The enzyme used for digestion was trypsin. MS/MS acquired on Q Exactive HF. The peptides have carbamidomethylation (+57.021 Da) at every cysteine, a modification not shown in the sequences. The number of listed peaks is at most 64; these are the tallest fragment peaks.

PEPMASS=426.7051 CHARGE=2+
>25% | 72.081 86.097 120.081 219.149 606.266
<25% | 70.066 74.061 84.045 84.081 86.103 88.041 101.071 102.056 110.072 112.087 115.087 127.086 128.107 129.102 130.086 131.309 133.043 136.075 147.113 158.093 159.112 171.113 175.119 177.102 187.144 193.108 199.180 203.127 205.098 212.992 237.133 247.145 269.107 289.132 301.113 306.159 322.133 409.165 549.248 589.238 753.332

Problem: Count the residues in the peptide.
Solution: Its length is 7 residues.

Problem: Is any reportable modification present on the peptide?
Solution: No reportable modification.

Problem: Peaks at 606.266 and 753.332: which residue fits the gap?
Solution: The residue matching the gap of 147.066 is phenylalanine (F), residue mass 147.068.

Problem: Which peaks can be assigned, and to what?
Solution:
y1 +R	175.119
y2 +M	306.159
y4 +NE	549.248
y5 +G	606.266
y6 +F	753.332
b2 +VF	247.145
y1-NH3	158.093
y2-NH3	289.132
y5-NH3	589.238
a2	219.149
FG-CO internal	177.102
FG internal	205.098
GNE internal	301.113
Imm-V	72.081
Imm-E-H2O	84.045
Imm-E	102.056
Imm-R-NH3	112.087
Imm-F	120.081

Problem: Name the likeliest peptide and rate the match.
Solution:
  VFGNEMR, 0.99

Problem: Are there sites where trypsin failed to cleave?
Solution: Zero missed sites.

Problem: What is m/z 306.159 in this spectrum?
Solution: The ion observed at m/z 306.159 is y2. It represents the last 2 residues (MR), charge 1+.

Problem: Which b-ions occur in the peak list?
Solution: b2.

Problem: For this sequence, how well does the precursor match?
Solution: Error -0.4 ppm vs. calculated m/z 426.7053.